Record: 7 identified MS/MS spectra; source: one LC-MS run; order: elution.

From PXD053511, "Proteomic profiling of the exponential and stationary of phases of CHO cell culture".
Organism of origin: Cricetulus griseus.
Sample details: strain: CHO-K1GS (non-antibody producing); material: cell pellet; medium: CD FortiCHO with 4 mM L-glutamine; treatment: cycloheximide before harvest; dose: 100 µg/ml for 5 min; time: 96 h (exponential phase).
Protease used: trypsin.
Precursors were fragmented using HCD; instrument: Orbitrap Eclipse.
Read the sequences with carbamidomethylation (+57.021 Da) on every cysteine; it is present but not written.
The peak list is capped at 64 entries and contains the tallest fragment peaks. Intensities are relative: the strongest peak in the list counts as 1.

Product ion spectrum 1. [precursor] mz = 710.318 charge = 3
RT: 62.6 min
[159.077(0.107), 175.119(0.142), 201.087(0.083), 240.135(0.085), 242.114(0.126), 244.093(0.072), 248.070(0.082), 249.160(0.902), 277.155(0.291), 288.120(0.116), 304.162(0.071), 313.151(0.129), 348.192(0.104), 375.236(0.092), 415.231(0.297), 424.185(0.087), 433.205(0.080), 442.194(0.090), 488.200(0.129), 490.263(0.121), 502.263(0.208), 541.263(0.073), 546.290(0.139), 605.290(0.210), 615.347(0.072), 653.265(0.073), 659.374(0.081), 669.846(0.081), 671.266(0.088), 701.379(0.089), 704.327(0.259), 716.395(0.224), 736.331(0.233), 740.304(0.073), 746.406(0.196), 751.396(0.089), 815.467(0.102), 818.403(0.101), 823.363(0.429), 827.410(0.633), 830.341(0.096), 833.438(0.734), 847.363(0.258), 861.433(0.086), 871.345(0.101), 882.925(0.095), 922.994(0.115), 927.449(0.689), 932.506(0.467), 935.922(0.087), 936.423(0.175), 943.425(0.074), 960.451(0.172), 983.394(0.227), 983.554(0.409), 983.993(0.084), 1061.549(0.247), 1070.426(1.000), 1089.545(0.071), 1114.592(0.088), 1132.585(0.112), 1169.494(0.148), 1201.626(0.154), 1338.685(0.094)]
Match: MTVNESGQLVSCSMDDTVR
Probability correct: 99%
Alternatives: none close
PTMs: only the fixed ones; Monoisotopic mass: 2127.9235 Da
Fragment annotation:
[159.077(0.107) [unassigned], 175.119(0.142) [y1], 201.087(0.083) [unassigned], 240.135(0.085) [unassigned], 242.114(0.126) [unassigned], 244.093(0.072) [unassigned], 248.070(0.082) [unassigned], 249.160(0.902) [unassigned], 277.155(0.291) [unassigned], 288.120(0.116) [unassigned], 304.162(0.071) [unassigned], 313.151(0.129) [unassigned], 348.192(0.104) [unassigned], 375.236(0.092) [y3], 415.231(0.297) [unassigned], 424.185(0.087) [unassigned], 433.205(0.080) [unassigned], 442.194(0.090) [unassigned], 488.200(0.129) [unassigned], 490.263(0.121) [y4], 502.263(0.208) [unassigned], 541.263(0.073) [unassigned], 546.290(0.139) [unassigned], 605.290(0.210) [y5], 615.347(0.072) [unassigned], 653.265(0.073) [unassigned], 659.374(0.081) [unassigned], 669.846(0.081) [unassigned], 671.266(0.088) [unassigned], 701.379(0.089) [unassigned], 704.327(0.259) [unassigned], 716.395(0.224) [unassigned], 736.331(0.233) [y6], 740.304(0.073) [unassigned], 746.406(0.196) [unassigned], 751.396(0.089) [unassigned], 815.467(0.102) [unassigned], 818.403(0.101) [unassigned], 823.363(0.429) [y7], 827.410(0.633) [unassigned], 830.341(0.096) [b8-NH3], 833.438(0.734) [unassigned], 847.363(0.258) [b8], 861.433(0.086) [unassigned], 871.345(0.101) [unassigned], 882.925(0.095) [unassigned], 922.994(0.115) [unassigned], 927.449(0.689) [unassigned], 932.506(0.467) [unassigned], 935.922(0.087) [unassigned], 936.423(0.175) [unassigned], 943.425(0.074) [b9-NH3], 960.451(0.172) [b9], 983.394(0.227) [y8], 983.554(0.409) [unassigned], 983.993(0.084) [unassigned], 1061.549(0.247) [unassigned], 1070.426(1.000) [y9], 1089.545(0.071) [unassigned], 1114.592(0.088) [unassigned], 1132.585(0.112) [unassigned], 1169.494(0.148) [y10], 1201.626(0.154) [unassigned], 1338.685(0.094) [unassigned]]

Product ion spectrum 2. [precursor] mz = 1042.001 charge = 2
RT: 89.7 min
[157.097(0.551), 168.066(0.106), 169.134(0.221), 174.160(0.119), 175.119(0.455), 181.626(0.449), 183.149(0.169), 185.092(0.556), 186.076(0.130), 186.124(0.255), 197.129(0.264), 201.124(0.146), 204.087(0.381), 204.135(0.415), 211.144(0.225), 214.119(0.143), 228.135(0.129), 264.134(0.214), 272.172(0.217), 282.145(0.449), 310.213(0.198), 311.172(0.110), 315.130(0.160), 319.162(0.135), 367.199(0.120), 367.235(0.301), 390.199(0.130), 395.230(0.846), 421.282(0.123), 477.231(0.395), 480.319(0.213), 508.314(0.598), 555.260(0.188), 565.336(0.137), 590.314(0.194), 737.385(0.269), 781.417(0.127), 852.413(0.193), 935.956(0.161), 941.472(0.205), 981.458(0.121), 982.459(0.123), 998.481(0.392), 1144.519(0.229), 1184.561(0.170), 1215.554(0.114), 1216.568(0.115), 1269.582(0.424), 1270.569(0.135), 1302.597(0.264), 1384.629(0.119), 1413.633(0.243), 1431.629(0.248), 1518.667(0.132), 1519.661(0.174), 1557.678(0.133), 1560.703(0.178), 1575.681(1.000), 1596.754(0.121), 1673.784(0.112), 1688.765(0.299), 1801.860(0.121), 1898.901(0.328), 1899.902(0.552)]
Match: SPPLIGSESAYEDFLSADGK
Probability correct: 99%
Alternatives: none close
PTMs: none; Monoisotopic mass: 2081.9793 Da
Fragment annotation:
[157.097(0.551) [a2], 168.066(0.106) [unassigned], 169.134(0.221) [unassigned], 174.160(0.119) [unassigned], 175.119(0.455) [unassigned], 181.626(0.449) [unassigned], 183.149(0.169) [internal PL-CO], 185.092(0.556) [b2], 186.076(0.130) [unassigned], 186.124(0.255) [y2-H2O], 197.129(0.264) [unassigned], 201.124(0.146) [internal LS], 204.087(0.381) [unassigned], 204.135(0.415) [y2], 211.144(0.225) [internal PL], 214.119(0.143) [unassigned], 228.135(0.129) [unassigned], 264.134(0.214) [b3-H2O], 272.172(0.217) [unassigned], 282.145(0.449) [b3], 310.213(0.198) [unassigned], 311.172(0.110) [unassigned], 315.130(0.160) [unassigned], 319.162(0.135) [y3], 367.199(0.120) [unassigned], 367.235(0.301) [a4], 390.199(0.130) [y4], 395.230(0.846) [b4], 421.282(0.123) [internal PPLI], 477.231(0.395) [y5], 480.319(0.213) [a5], 508.314(0.598) [b5], 555.260(0.188) [unassigned], 565.336(0.137) [b6], 590.314(0.194) [y6], 737.385(0.269) [y7], 781.417(0.127) [b8], 852.413(0.193) [y8], 935.956(0.161) [unassigned], 941.472(0.205) [unassigned], 981.458(0.121) [y9], 982.459(0.123) [y9 13C], 998.481(0.392) [y19++], 1144.519(0.229) [y10], 1184.561(0.170) [unassigned], 1215.554(0.114) [y11], 1216.568(0.115) [y11 13C], 1269.582(0.424) [unassigned], 1270.569(0.135) [unassigned], 1302.597(0.264) [y12], 1384.629(0.119) [unassigned], 1413.633(0.243) [unassigned], 1431.629(0.248) [y13], 1518.667(0.132) [y14], 1519.661(0.174) [y14 13C], 1557.678(0.133) [y15-H2O], 1560.703(0.178) [unassigned], 1575.681(1.000) [y15], 1596.754(0.121) [unassigned], 1673.784(0.112) [unassigned], 1688.765(0.299) [y16], 1801.860(0.121) [y17], 1898.901(0.328) [y18], 1899.902(0.552) [y18 13C]]
Apparently also in the isolation window: NVPVLFNDTETNLAGMYGK/2 at m/z 1042.02, with b2 214.119; b3 311.172; y3 367.199; y5 555.260; y11 1184.561; y13 1413.633; y14 1560.703; y15 1673.784

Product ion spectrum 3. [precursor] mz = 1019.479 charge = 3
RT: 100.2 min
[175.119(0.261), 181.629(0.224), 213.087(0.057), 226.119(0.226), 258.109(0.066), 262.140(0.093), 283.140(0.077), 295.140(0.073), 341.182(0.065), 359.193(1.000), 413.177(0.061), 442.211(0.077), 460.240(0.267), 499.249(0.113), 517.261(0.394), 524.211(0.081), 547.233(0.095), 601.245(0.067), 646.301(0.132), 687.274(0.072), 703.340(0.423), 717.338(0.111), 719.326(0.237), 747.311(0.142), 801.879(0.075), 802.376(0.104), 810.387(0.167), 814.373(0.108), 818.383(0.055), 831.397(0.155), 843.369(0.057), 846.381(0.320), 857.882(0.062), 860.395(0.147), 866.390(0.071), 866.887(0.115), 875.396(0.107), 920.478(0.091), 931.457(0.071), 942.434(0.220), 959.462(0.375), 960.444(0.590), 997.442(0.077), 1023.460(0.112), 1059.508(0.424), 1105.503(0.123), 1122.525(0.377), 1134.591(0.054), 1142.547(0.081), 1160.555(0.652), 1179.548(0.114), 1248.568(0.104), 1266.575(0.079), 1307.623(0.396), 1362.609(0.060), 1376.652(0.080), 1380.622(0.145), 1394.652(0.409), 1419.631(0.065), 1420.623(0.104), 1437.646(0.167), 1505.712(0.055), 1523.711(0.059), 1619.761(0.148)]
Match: VPMNGFAELYGSNGPQSFTVEQWGTPDK
Probability correct: 98%
Alternatives: none close
PTMs: none; Monoisotopic mass: 3055.4022 Da
Fragment annotation:
[175.119(0.261) [unassigned], 181.629(0.224) [unassigned], 213.087(0.057) [internal PD], 226.119(0.226) [internal PQ], 258.109(0.066) [internal EQ], 262.140(0.093) [y2], 283.140(0.077) [internal GPQ], 295.140(0.073) [unassigned], 341.182(0.065) [y3-H2O], 359.193(1.000) [y3], 413.177(0.061) [unassigned], 442.211(0.077) [b4], 460.240(0.267) [y4], 499.249(0.113) [y5-H2O], 517.261(0.394) [y5], 524.211(0.081) [unassigned], 547.233(0.095) [internal PMNGF], 601.245(0.067) [unassigned], 646.301(0.132) [b6], 687.274(0.072) [unassigned], 703.340(0.423) [y6], 717.338(0.111) [b7], 719.326(0.237) [unassigned], 747.311(0.142) [unassigned], 801.879(0.075) [y14-NH3++], 802.376(0.104) [y14-NH3++ 13C], 810.387(0.167) [y14++], 814.373(0.108) [y7-NH3], 818.383(0.055) [a8], 831.397(0.155) [y7], 843.369(0.057) [unassigned], 846.381(0.320) [b8], 857.882(0.062) [unassigned], 860.395(0.147) [unassigned], 866.390(0.071) [unassigned], 866.887(0.115) [unassigned], 875.396(0.107) [unassigned], 920.478(0.091) [unassigned], 931.457(0.071) [unassigned], 942.434(0.220) [b9-NH3], 959.462(0.375) [b9], 960.444(0.590) [y8], 997.442(0.077) [unassigned], 1023.460(0.112) [unassigned], 1059.508(0.424) [y9], 1105.503(0.123) [b10-NH3], 1122.525(0.377) [b10], 1134.591(0.054) [unassigned], 1142.547(0.081) [y10-H2O], 1160.555(0.652) [y10], 1179.548(0.114) [b11], 1248.568(0.104) [b12-H2O], 1266.575(0.079) [b12], 1307.623(0.396) [y11], 1362.609(0.060) [b13-H2O], 1376.652(0.080) [y12-H2O], 1380.622(0.145) [b13], 1394.652(0.409) [y12], 1419.631(0.065) [b14-H2O], 1420.623(0.104) [b14-NH3], 1437.646(0.167) [b14], 1505.712(0.055) [unassigned], 1523.711(0.059) [unassigned], 1619.761(0.148) [y14]]

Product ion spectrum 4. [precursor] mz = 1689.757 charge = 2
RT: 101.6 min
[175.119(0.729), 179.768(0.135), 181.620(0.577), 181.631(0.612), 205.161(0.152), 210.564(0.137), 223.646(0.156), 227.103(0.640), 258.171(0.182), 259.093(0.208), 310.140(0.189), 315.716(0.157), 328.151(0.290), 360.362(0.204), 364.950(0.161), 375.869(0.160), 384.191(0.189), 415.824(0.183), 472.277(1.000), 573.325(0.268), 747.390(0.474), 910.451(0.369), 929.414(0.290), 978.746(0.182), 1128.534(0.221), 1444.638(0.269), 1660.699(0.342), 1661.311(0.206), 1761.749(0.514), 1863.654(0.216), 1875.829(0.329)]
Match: IGFPETTEEELEEITSENSDSMYSSTPEVK
Probability correct: 90%
Alternatives: none close
PTMs: none; Monoisotopic mass: 3377.4868 Da
Fragment annotation:
[175.119(0.729) [unassigned], 179.768(0.135) [unassigned], 181.620(0.577) [unassigned], 181.631(0.612) [unassigned], 205.161(0.152) [unassigned], 210.564(0.137) [unassigned], 223.646(0.156) [unassigned], 227.103(0.640) [unassigned], 258.171(0.182) [unassigned], 259.093(0.208) [unassigned], 310.140(0.189) [internal PET-H2O], 315.716(0.157) [unassigned], 328.151(0.290) [internal PET], 360.362(0.204) [unassigned], 364.950(0.161) [unassigned], 375.869(0.160) [unassigned], 384.191(0.189) [unassigned], 415.824(0.183) [unassigned], 472.277(1.000) [y4], 573.325(0.268) [y5], 747.390(0.474) [y7], 910.451(0.369) [y8], 929.414(0.290) [y17-NH3++], 978.746(0.182) [unassigned], 1128.534(0.221) [y10], 1444.638(0.269) [y13], 1660.699(0.342) [y15], 1661.311(0.206) [unassigned], 1761.749(0.514) [y16], 1863.654(0.216) [unassigned], 1875.829(0.329) [unassigned]]

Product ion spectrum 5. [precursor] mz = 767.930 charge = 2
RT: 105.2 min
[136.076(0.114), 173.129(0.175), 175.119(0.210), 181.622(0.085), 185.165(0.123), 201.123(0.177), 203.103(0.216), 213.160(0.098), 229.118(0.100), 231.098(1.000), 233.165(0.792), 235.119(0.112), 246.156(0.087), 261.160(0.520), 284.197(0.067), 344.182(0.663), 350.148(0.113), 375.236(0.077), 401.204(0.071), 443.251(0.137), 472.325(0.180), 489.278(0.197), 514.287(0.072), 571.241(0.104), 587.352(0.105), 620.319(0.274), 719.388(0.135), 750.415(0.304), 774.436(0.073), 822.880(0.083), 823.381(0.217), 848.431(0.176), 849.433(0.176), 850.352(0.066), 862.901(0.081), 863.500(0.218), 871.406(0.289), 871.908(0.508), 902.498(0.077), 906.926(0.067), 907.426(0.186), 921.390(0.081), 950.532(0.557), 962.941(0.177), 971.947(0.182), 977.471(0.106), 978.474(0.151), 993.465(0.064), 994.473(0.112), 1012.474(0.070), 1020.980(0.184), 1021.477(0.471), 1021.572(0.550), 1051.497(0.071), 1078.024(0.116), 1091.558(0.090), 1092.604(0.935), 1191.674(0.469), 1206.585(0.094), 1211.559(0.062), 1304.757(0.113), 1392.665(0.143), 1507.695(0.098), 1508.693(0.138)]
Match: TEIVAASLYDLLAR
Probability correct: 99%
Alternatives: none close
PTMs: none; Monoisotopic mass: 1533.8403 Da
Fragment annotation:
[136.076(0.114) [imm. Y], 173.129(0.175) [internal SL-CO], 175.119(0.210) [y1], 181.622(0.085) [unassigned], 185.165(0.123) [internal IV-CO], 201.123(0.177) [internal SL], 203.103(0.216) [a2], 213.160(0.098) [internal IV], 229.118(0.100) [internal DL], 231.098(1.000) [b2], 233.165(0.792) [unassigned], 235.119(0.112) [unassigned], 246.156(0.087) [y2], 261.160(0.520) [unassigned], 284.197(0.067) [internal IVA], 344.182(0.663) [b3], 350.148(0.113) [unassigned], 375.236(0.077) [unassigned], 401.204(0.071) [unassigned], 443.251(0.137) [b4], 472.325(0.180) [y4], 489.278(0.197) [unassigned], 514.287(0.072) [b5], 571.241(0.104) [unassigned], 587.352(0.105) [y5], 620.319(0.274) [unassigned], 719.388(0.135) [unassigned], 750.415(0.304) [y6], 774.436(0.073) [unassigned], 822.880(0.083) [unassigned], 823.381(0.217) [unassigned], 848.431(0.176) [unassigned], 849.433(0.176) [unassigned], 850.352(0.066) [unassigned], 862.901(0.081) [unassigned], 863.500(0.218) [y7], 871.406(0.289) [unassigned], 871.908(0.508) [unassigned], 902.498(0.077) [unassigned], 906.926(0.067) [unassigned], 907.426(0.186) [unassigned], 921.390(0.081) [unassigned], 950.532(0.557) [y8], 962.941(0.177) [unassigned], 971.947(0.182) [unassigned], 977.471(0.106) [unassigned], 978.474(0.151) [unassigned], 993.465(0.064) [unassigned], 994.473(0.112) [unassigned], 1012.474(0.070) [unassigned], 1020.980(0.184) [unassigned], 1021.477(0.471) [unassigned], 1021.572(0.550) [y9], 1051.497(0.071) [unassigned], 1078.024(0.116) [unassigned], 1091.558(0.090) [unassigned], 1092.604(0.935) [y10], 1191.674(0.469) [y11], 1206.585(0.094) [unassigned], 1211.559(0.062) [unassigned], 1304.757(0.113) [y12], 1392.665(0.143) [unassigned], 1507.695(0.098) [unassigned], 1508.693(0.138) [unassigned]]

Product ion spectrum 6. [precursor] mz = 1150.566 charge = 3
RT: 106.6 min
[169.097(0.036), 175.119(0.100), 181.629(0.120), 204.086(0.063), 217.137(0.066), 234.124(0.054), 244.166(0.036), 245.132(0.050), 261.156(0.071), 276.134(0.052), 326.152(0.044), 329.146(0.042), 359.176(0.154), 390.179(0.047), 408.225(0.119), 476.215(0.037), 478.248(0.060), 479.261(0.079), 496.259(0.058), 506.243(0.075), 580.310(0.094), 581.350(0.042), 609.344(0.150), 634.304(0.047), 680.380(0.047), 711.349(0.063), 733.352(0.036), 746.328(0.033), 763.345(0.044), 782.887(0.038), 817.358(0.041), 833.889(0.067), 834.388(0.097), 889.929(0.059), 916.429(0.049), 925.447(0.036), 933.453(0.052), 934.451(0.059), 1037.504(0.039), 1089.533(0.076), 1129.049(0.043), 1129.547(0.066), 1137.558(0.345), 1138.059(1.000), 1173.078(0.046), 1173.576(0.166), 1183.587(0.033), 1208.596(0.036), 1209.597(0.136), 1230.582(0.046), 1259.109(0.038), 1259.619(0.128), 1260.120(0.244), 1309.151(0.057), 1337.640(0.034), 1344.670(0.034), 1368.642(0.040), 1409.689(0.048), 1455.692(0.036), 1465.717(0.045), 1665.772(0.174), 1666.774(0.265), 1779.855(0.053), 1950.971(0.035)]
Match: MLNFQEAVTAAPPMGLLPNSHYEQVMTAFGGK
Probability correct: 99%
Alternatives: none close
PTMs: none; Monoisotopic mass: 3448.6618 Da
Fragment annotation:
[169.097(0.036) [unassigned], 175.119(0.100) [unassigned], 181.629(0.120) [unassigned], 204.086(0.063) [unassigned], 217.137(0.066) [a2], 234.124(0.054) [unassigned], 244.166(0.036) [unassigned], 245.132(0.050) [b2], 261.156(0.071) [y3], 276.134(0.052) [internal AFG], 326.152(0.044) [internal PPM], 329.146(0.042) [internal QEA], 359.176(0.154) [b3], 390.179(0.047) [internal NFQ], 408.225(0.119) [y4], 476.215(0.037) [internal FQEA], 478.248(0.060) [a4], 479.261(0.079) [y5], 496.259(0.058) [internal PPMGL], 506.243(0.075) [b4], 580.310(0.094) [y6], 581.350(0.042) [unassigned], 609.344(0.150) [internal PPMGLL], 634.304(0.047) [b5], 680.380(0.047) [unassigned], 711.349(0.063) [y7], 733.352(0.036) [unassigned], 746.328(0.033) [unassigned], 763.345(0.044) [b6], 782.887(0.038) [unassigned], 817.358(0.041) [b7-NH3], 833.889(0.067) [unassigned], 834.388(0.097) [b7], 889.929(0.059) [y16++], 916.429(0.049) [b8-NH3], 925.447(0.036) [unassigned], 933.453(0.052) [b8], 934.451(0.059) [b8 13C], 1037.504(0.039) [unassigned], 1089.533(0.076) [unassigned], 1129.049(0.043) [y21-NH3++], 1129.547(0.066) [y21-NH3++ 13C], 1137.558(0.345) [y21++], 1138.059(1.000) [unassigned], 1173.078(0.046) [y22++], 1173.576(0.166) [unassigned], 1183.587(0.033) [unassigned], 1208.596(0.036) [y23++], 1209.597(0.136) [unassigned], 1230.582(0.046) [y11], 1259.109(0.038) [y24++], 1259.619(0.128) [unassigned], 1260.120(0.244) [unassigned], 1309.151(0.057) [unassigned], 1337.640(0.034) [unassigned], 1344.670(0.034) [unassigned], 1368.642(0.040) [unassigned], 1409.689(0.048) [unassigned], 1455.692(0.036) [unassigned], 1465.717(0.045) [unassigned], 1665.772(0.174) [y15], 1666.774(0.265) [y15 13C], 1779.855(0.053) [unassigned], 1950.971(0.035) [unassigned]]

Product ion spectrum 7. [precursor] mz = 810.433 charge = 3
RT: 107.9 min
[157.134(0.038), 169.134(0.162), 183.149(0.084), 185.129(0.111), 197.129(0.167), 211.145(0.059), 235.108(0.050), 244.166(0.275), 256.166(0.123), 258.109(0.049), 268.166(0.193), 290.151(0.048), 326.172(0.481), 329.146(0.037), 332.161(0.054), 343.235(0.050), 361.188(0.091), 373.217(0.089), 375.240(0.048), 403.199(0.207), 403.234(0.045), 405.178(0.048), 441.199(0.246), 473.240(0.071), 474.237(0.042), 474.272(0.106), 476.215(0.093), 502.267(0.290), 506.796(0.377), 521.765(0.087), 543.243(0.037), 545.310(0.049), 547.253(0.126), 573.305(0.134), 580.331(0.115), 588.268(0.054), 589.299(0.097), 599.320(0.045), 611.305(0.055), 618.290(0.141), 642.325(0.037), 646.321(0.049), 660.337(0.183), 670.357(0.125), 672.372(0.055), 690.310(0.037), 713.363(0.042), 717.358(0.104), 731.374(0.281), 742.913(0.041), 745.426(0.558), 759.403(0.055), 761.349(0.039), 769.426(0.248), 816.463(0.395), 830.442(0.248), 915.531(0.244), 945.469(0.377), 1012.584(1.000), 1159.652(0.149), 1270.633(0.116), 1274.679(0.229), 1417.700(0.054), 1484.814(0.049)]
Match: IAAFADAAVDPIDFPVAPAYAVPK
Probability correct: 99%
Alternatives: none close
PTMs: none; Monoisotopic mass: 2428.2678 Da; Protein: Acetyl-CoA acetyltransferase, mitochondrial (Acat1, G3I0C8)
Fragment annotation:
[157.134(0.038) [a2], 169.134(0.162) [internal PV-CO], 183.149(0.084) [internal PI-CO], 185.129(0.111) [b2], 197.129(0.167) [internal PV], 211.145(0.059) [internal PI], 235.108(0.050) [internal AY], 244.166(0.275) [y2], 256.166(0.123) [b3], 258.109(0.049) [internal ADA], 268.166(0.193) [internal PVA], 290.151(0.048) [internal AAF], 326.172(0.481) [internal DPI], 329.146(0.037) [internal ADAA], 332.161(0.054) [internal PAY], 343.235(0.050) [y3], 361.188(0.091) [internal AAFA], 373.217(0.089) [y7++], 375.240(0.048) [a4], 403.199(0.207) [internal APAY], 403.234(0.045) [b4], 405.178(0.048) [internal AFAD], 441.199(0.246) [internal DPID], 473.240(0.071) [internal PIDF], 474.237(0.042) [unassigned], 474.272(0.106) [b5], 476.215(0.093) [unassigned], 502.267(0.290) [internal PAYAV], 506.796(0.377) [y10++], 521.765(0.087) [unassigned], 543.243(0.037) [unassigned], 545.310(0.049) [unassigned], 547.253(0.126) [unassigned], 573.305(0.134) [unassigned], 580.331(0.115) [y11++], 588.268(0.054) [unassigned], 589.299(0.097) [b6], 599.320(0.045) [internal PVAPAY], 611.305(0.055) [unassigned], 618.290(0.141) [unassigned], 642.325(0.037) [b7-H2O], 646.321(0.049) [unassigned], 660.337(0.183) [b7], 670.357(0.125) [unassigned], 672.372(0.055) [unassigned], 690.310(0.037) [unassigned], 713.363(0.042) [b8-H2O], 717.358(0.104) [unassigned], 731.374(0.281) [b8], 742.913(0.041) [y14++], 745.426(0.558) [y7], 759.403(0.055) [unassigned], 761.349(0.039) [unassigned], 769.426(0.248) [unassigned], 816.463(0.395) [y8], 830.442(0.248) [b9], 915.531(0.244) [y9], 945.469(0.377) [b10], 1012.584(1.000) [y10], 1159.652(0.149) [y11], 1270.633(0.116) [b13], 1274.679(0.229) [y12], 1417.700(0.054) [b14], 1484.814(0.049) [y14]]